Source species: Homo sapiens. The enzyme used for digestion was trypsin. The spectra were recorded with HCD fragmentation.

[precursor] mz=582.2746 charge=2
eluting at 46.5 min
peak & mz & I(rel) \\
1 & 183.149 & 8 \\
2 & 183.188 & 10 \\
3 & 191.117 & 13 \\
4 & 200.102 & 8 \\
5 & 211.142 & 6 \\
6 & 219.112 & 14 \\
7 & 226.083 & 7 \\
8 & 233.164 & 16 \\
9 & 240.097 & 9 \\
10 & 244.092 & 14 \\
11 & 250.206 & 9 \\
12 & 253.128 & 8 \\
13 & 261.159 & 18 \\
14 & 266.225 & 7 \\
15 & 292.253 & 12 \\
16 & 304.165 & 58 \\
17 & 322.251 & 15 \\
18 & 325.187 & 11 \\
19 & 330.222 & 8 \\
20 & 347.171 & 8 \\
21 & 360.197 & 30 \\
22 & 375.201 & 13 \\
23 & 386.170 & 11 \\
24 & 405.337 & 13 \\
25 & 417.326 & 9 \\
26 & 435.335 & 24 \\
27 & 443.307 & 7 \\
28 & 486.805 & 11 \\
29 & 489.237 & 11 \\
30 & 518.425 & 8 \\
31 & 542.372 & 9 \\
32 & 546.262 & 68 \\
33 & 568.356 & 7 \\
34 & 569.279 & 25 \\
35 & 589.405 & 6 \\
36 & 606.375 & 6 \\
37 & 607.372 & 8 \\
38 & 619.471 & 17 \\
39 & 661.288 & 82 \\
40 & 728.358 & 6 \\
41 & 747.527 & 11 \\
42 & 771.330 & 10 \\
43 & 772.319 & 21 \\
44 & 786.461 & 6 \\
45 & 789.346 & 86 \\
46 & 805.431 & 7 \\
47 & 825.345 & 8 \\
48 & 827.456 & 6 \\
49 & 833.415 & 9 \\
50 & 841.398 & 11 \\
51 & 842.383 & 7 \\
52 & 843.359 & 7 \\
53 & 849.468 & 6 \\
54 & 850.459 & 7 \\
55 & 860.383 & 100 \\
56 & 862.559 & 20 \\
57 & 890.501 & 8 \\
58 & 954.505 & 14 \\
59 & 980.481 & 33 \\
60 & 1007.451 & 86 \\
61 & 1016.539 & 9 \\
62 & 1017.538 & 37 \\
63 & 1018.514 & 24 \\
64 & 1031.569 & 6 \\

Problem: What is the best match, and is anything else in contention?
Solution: (carb)-IFAQDGEGQR - confident, 99%

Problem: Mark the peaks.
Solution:
y3+ +GQR	360.20
y4+ +E	489.24
y5+ +G	546.26
y6+ +D	661.29
y7+ +Q	789.35
y8+ +A	860.38
y9+ +F	1007.45
b2+ +(carb)-IF	304.17
b3+ +A	375.20
y7-H2O+	771.33
y7-NH3+	772.32
y7-H2O++	386.17
b8-H2O+	843.36
int(FA-CO)	191.12
int(AQ)	200.10
int(FA)	219.11
int(QD)	244.09
int(FAQ)	347.17